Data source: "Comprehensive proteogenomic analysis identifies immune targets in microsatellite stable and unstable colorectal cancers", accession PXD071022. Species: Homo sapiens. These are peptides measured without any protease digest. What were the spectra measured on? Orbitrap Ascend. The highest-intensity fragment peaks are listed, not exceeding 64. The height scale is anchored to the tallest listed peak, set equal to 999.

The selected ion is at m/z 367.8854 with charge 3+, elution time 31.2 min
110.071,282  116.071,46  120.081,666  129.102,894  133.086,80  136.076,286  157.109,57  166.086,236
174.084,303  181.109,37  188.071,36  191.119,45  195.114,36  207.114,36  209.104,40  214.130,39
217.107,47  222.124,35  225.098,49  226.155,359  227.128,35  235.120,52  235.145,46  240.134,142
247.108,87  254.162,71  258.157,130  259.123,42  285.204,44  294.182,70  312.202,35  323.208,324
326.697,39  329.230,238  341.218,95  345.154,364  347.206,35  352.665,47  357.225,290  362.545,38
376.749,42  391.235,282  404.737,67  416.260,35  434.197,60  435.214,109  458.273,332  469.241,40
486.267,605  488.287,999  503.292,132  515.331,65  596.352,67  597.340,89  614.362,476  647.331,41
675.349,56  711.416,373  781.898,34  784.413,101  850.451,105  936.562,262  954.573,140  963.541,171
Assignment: RTVEKPPKF
Match confidence: 99%
Monoisotopic mass: 1100.6342 Da; Mass error: +0.1 ppm; Explained intensity: 57%; Bonds covered: 7 of 8; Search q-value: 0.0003; Precursor neutral mass: 1100.634 Da
Matched peaks:
110.071,282[unknown]  116.071,46[unknown]  120.081,666[imm. F]  129.102,894[unknown]  133.086,80[unknown]  136.076,286[unknown]  157.109,57[unknown]  166.086,236[y(1)]
174.084,303[unknown]  181.109,37[unknown]  188.071,36[unknown]  191.119,45[unknown]  195.114,36[int(PP)]  207.114,36[unknown]  209.104,40[unknown]  214.130,39[unknown]
217.107,47[unknown]  222.124,35[unknown]  225.098,49[unknown]  226.155,359[int(KP)]  227.128,35[unknown]  235.120,52[unknown]  235.145,46[unknown]  240.134,142[unknown]
247.108,87[unknown]  254.162,71[unknown]  258.157,130[b(2)]  259.123,42[unknown]  285.204,44[unknown]  294.182,70[y(2)]  312.202,35[unknown]  323.208,324[int(KPP)]
326.697,39[unknown]  329.230,238[a(3)]  341.218,95[unknown]  345.154,364[unknown]  347.206,35[b(6)-H2O++]  352.665,47[unknown]  357.225,290[b(3)]  362.545,38[unknown]
376.749,42[unknown]  391.235,282[y(3)]  404.737,67[b(7)++]  416.260,35[unknown]  434.197,60[unknown]  435.214,109[unknown]  458.273,332[a(4)]  469.241,40[b(4)-NH3]
486.267,605[b(4)]  488.287,999[y(4)]  503.292,132[unknown]  515.331,65[unknown]  596.352,67[b(5)-H2O]  597.340,89[b(5)-NH3]  614.362,476[b(5)]  647.331,41[unknown]
675.349,56[unknown]  711.416,373[b(6)]  781.898,34[unknown]  784.413,101[unknown]  850.451,105[unknown]  936.562,262[b(8)]  954.573,140[unknown]  963.541,171[unknown]